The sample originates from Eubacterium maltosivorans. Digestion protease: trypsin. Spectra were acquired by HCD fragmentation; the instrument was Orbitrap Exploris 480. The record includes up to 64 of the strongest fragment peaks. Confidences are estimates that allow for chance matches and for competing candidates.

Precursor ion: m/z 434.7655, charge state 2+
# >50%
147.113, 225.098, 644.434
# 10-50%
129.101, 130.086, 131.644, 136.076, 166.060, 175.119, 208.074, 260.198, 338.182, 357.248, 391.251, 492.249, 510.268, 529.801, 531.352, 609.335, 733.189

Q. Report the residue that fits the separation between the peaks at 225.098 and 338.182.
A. Measured gap 113.084 versus residue mass 113.084: a match to leucine or isoleucine (L/I).

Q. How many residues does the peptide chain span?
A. Residues: 8.

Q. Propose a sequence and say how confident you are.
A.
1) SHITAVLK (0.99)

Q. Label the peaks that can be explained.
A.
m/z 225.098: b2
m/z 644.434: y6
m/z 147.113: y1
m/z 609.335: b6
m/z 531.352: y5
m/z 129.101: y1-H2O
m/z 130.086: y1-NH3
m/z 391.251: y7^2+
m/z 510.268: b5
m/z 260.198: y2
m/z 338.182: b3